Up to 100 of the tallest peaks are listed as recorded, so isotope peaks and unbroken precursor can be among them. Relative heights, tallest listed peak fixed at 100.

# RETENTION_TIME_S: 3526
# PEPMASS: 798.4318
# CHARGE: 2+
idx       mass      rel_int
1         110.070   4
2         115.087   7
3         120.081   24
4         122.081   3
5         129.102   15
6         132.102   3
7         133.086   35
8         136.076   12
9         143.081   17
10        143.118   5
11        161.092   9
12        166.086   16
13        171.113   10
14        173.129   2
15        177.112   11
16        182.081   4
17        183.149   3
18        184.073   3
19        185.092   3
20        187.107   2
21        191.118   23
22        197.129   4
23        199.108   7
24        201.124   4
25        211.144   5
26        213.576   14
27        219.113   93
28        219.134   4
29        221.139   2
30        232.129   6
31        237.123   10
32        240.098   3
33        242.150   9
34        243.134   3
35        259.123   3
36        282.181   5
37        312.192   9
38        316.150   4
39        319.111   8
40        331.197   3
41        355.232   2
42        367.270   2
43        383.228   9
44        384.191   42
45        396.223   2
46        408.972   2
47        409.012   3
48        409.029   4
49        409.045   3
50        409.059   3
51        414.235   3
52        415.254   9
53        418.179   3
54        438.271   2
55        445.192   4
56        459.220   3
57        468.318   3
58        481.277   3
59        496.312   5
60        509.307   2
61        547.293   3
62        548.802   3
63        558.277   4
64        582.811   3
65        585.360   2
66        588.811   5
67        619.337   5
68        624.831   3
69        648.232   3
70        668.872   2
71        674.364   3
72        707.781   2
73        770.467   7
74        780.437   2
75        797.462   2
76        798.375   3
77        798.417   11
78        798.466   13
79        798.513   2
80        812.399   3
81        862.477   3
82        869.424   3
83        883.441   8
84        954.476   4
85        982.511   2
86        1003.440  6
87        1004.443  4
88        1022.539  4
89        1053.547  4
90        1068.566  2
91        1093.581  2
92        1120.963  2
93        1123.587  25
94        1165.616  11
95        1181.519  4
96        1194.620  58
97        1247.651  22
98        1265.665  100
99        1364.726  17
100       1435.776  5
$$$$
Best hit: TPLAIQTHNFAAVAAA (0.99)
Molecular formula: C72H114N20O21; Intensity explained: 41%; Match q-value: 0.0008; Observed mass: 1594.849 Da
Fragment matches: 161.09 is y2, 232.13 is y3, 331.20 is y4, 199.11 is b2, 312.19 is b3, 383.23 is b4, 496.31 is b5, 862.48 is b8, 1123.59 is b10, 1194.62 is b11, 1265.67 is b12, 1364.73 is b13, 1435.78 is b14, 143.08 is y2-H2O, 954.48 is y10-H2O, 588.81 is b11-H2O^2, 1247.65 is b12-H2O, 171.11 is a2, 355.23 is a4, 468.32 is a5, 242.15 is internal AAV, 282.18 is internal PLA, 414.24 is internal AIQT, 110.07 is imm H, 120.08 is imm F

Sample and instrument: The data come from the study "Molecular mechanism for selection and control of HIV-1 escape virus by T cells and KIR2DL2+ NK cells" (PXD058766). Organisms in this study: Homo sapiens and Human immunodeficiency virus 1. Digestion enzyme: none used. MS used: Q Exactive HF.